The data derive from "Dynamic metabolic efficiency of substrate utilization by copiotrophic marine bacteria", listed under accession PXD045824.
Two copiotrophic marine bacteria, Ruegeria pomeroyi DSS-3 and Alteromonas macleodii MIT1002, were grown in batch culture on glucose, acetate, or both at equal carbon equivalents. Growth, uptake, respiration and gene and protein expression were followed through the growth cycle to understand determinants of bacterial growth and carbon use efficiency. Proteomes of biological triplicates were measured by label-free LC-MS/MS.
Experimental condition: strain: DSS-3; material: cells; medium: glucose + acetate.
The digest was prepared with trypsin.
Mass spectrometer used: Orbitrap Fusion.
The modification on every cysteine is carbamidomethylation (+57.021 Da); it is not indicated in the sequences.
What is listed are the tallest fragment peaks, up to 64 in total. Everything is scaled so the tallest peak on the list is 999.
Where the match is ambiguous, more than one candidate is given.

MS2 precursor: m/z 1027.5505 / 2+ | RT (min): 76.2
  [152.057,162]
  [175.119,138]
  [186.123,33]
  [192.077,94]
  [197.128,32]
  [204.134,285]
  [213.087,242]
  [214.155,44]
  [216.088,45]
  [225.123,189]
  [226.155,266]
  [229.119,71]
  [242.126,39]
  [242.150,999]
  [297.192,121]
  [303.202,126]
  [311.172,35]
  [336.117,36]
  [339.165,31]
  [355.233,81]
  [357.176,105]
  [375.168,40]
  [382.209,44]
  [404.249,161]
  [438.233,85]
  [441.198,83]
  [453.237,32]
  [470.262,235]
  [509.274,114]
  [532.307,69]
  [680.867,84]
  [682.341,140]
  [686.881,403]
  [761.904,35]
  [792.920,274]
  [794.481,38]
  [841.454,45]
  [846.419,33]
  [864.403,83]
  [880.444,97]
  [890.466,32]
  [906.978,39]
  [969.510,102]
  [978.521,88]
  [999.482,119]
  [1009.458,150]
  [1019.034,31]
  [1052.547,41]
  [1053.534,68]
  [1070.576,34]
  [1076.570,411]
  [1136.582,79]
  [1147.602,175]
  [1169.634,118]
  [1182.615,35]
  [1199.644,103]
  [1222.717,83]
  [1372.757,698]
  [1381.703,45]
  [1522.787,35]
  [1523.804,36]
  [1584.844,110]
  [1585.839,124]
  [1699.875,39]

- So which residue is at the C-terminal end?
  The residue is lysine (K).

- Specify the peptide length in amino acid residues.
  Its length is 19 residues.

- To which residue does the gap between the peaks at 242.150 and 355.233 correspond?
  They sit 113.083 apart, and that matches leucine or isoleucine (L/I) (residue mass 113.084).

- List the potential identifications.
  1. IQIDPDPKAPVNAYQTVGK (prob. 0.99)

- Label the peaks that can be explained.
  186.12 (y2-H2O), 197.13 (PV internal), 204.13 (y2), 213.09 (DP internal), 214.16 (a2), 225.12 (b2-NH3), 226.16 (PK internal), 229.12 (ID internal), 242.15 (b2), 297.19 (PKA internal), 303.20 (y3), 311.17 (PVN internal), 355.23 (b3), 357.18 (QID internal), 382.21 (APVN internal), 404.25 (y4), 438.23 (PDPK internal), 441.20 (IDPD internal), 453.24 (b4-NH3), 470.26 (b4), 509.27 (PDPKA internal), 532.31 (y5), 682.34 (b6), 686.88 (y13(2+)), 761.90 (b14(2+)), 792.92 (y15(2+)), 880.44 (y8), 890.47 (b8-NH3), 906.98 (y17(2+)), 978.52 (b9), 1019.03 (precursor-NH3(2+)), 1076.57 (y10), 1147.60 (y11), 1372.76 (y13), 1522.79 (b14), 1584.84 (y15), 1585.84 (y15+i), 1699.88 (y16)

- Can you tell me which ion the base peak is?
  The ion at m/z 242.150 is b2, corresponding to the first 2 residues (IQ), charge 1+.

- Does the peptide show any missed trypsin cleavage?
  Cleavage was missed after K8, for a total of 1.

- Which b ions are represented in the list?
  b2, b3, b4, b6, b9 and b14.

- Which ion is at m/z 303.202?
  m/z 303.202 is labelled y3, which refers to the last 3 residues (VGK), charge 1+.